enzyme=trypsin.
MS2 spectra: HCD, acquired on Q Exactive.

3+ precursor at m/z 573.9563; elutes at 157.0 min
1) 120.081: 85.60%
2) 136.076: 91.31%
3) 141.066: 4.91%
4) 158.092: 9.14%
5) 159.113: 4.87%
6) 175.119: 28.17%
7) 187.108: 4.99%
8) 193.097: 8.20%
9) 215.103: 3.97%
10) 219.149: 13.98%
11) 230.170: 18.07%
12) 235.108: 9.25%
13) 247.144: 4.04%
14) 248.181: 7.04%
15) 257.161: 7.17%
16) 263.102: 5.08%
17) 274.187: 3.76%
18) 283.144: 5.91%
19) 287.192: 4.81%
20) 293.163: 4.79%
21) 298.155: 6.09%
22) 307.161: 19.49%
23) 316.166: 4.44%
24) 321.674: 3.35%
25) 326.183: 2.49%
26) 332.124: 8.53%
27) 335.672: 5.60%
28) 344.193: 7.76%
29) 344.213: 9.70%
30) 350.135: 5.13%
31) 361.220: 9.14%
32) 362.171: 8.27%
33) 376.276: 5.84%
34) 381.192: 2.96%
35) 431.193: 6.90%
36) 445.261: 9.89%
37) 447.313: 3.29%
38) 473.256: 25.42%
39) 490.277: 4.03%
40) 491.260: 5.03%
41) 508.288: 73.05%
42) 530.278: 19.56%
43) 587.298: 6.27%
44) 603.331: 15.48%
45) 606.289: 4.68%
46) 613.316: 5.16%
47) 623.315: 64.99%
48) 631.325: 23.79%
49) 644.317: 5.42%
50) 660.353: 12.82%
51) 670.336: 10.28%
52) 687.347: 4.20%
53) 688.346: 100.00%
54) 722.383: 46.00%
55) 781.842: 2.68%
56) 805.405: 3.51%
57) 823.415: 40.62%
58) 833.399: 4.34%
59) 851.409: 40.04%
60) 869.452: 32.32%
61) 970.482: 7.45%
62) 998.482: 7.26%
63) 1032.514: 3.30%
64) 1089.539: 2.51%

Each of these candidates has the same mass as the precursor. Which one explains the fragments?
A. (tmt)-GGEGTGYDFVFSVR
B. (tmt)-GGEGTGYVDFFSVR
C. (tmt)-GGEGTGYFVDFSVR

The answer is C.

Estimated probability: 0.99
What each peak is: 120.081 F immonium, 136.076 Y immonium, 158.092 y1-NH3, 159.113 internal SV-CO, 175.119 y1, 187.108 internal SV, 215.103 internal VD, 219.149 internal FV-CO, 230.170 cleaved tag, 235.108 internal FS, 247.144 internal FV, 257.161 y2-NH3, 263.102 internal DF, 274.187 y2, 287.192 b1, 332.124 internal DFS-H2O, 344.193 y3-NH3, 344.213 b2, 350.135 internal DFS, 361.220 y3, 362.171 internal FVD, 445.261 a3, 473.256 b3, 490.277 y4-H2O, 491.260 y4-NH3, 508.288 y4, 530.278 b4, 603.331 a5, 606.289 y5-NH3, 613.316 b5-H2O, 623.315 y5, 631.325 b5, 660.353 a6, 670.336 b6-H2O, 688.346 b6, 722.383 y6, 823.415 a7, 833.399 b7-H2O, 851.409 b7, 869.452 y7, 970.482 a8, 998.482 b8, 1032.514 y8, 1089.539 y9